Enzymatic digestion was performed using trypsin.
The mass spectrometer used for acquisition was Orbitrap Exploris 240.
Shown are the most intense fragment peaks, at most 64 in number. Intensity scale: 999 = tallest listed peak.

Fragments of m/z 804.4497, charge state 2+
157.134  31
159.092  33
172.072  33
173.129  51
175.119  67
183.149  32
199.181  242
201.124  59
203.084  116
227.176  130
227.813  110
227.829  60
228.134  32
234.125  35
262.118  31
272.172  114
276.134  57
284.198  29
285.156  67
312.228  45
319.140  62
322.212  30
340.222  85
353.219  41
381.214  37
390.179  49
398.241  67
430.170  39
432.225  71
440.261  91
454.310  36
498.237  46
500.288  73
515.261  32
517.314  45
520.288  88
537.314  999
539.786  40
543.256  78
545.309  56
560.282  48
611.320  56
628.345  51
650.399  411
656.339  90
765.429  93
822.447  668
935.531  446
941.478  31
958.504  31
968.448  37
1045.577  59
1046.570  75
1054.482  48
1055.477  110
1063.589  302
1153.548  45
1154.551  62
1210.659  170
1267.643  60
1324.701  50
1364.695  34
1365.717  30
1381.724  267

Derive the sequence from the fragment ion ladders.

The precursor ion (m/z 804.4497, charge 2+) has a neutral mass of 1606.885 Da.

y fragments, read from the C-terminus, starting with one water and one proton (19.018):
y1 175.119: +156.101 = R
y2 272.172: +97.053 = P
y4 440.261: +168.089 = a gap consistent with A + P
y5 537.314: +97.053 = P
y6 650.399: +113.085 = L/I
y7 765.429: +115.030 = D
y8 822.447: +57.018 = G
y9 935.531: +113.084 = L/I
y10 1063.589: +128.058 = Q
y11 1210.659: +147.070 = F
y12 1324.701: +114.042 = N
y13 1381.724: +57.023 = G
Step from the last y ion to MH+: 226.17 = tentatively L/I + L/I

In the b series, reading runs from the N-terminus and begins at a proton (1.007):
b2 227.176: +226.169 = tentatively L/I + L/I
b3 284.198: +57.022 = G
b4 398.241: +114.043 = N
b5 545.309: +147.068 = F
b 958.504: +413.195 = unidentified residues

From these steps alone: [226.169 Da]GNFQLGDLP[168.089 Da]PR. Read L as L or I.

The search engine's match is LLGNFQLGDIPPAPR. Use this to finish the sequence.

LL weighs 226.168, for the gap of 226.169.
PA weighs 168.090, for the gap of 168.089.
Whole peptide: calculated 1606.883 Da, measured 1606.885.

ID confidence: 99%
Peak assignments: 172.072 (internal GN); 175.119 (y1); 199.181 (a2); 227.176 (b2); 234.125 (internal NF-CO); 262.118 (internal NF); 272.172 (y2); 276.134 (internal FQ); 284.198 (b3); 285.156 (internal LGN); 319.140 (internal GNF); 381.214 (b4-NH3); 390.179 (internal NFQ); 398.241 (b4); 432.225 (internal LGNF); 440.261 (y4); 517.314 (a5); 520.288 (y5-NH3); 537.314 (y5); 545.309 (b5); 650.399 (y6); 656.339 (b6-NH3); 765.429 (y7); 822.447 (y8); 935.531 (y9); 941.478 (b9-NH3); 958.504 (b9); 1045.577 (y10-H2O); 1046.570 (y10-NH3); 1063.589 (y10); 1210.659 (y11); 1324.701 (y12); 1364.695 (y13-NH3); 1381.724 (y13)